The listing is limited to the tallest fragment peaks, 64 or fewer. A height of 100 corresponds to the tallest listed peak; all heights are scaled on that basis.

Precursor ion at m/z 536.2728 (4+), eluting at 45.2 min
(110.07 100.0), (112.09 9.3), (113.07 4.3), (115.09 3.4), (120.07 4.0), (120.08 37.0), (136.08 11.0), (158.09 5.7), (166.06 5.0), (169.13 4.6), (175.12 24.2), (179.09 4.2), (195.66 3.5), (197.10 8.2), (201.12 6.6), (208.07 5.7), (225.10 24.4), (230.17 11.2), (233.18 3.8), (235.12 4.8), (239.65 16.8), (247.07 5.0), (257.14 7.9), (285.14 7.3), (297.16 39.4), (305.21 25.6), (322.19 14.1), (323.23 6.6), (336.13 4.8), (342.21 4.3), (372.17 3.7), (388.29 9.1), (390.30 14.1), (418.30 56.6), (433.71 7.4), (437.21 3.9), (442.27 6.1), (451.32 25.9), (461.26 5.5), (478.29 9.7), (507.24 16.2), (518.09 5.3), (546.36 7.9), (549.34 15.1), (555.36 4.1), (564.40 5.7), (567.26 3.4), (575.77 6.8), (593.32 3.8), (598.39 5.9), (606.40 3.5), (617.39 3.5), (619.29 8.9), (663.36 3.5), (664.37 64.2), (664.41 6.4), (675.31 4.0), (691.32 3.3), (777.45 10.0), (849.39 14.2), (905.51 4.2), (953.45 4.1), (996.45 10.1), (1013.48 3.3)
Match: [+304.2071]-LMDLQSHFGTDDRFR
Assignment confidence: very strong, 99%
Next best: nothing close
PTMs: a TMTpro tag on the N-terminus | Mass error: -1.3 ppm | Explained intensity: 76% | Bond coverage: 12 of 14 | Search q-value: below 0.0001 | Source protein: Nucleolar protein 8 (NOL8, Q76FK4) | Location: 866-880 | Neutral mass: 2141.062 Da | Residues the ladder does not order: G9-D11
Interpreted peaks: immonium H = 110.07, immonium R-NH3 = 112.09, immonium F = 120.08, y1-NH3 = 158.09, y1 = 175.12, int SH-CO = 197.10, int SH = 225.10, y3²⁺ = 239.65, int MD = 247.07, int HF-CO = 257.14, int HF = 285.14, y4²⁺ = 297.16, whole tag = 305.21, y2 = 322.19, int SHF = 372.17, a1 = 390.30, b1 = 418.30, y7²⁺ = 433.71, y3-NH3 = 461.26, y3 = 478.29, y8²⁺ = 507.24, b2 = 549.34, y9-NH3²⁺ = 567.26, y9²⁺ = 575.77, y4 = 593.32, y10²⁺ = 619.29, b3 = 664.37, y5-NH3 = 691.32, b4 = 777.45, y7-NH3 = 849.39, b5 = 905.51, y8-NH3 = 996.45, y8 = 1013.48

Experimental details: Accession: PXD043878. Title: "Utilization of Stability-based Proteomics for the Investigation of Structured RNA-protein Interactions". The sample is from Homo sapiens. Experimental condition: strain: LNCaP; material: nuclear lysate. The digest was prepared with trypsin. The spectra come from Orbitrap Exploris 480, and fragmentation was by HCD.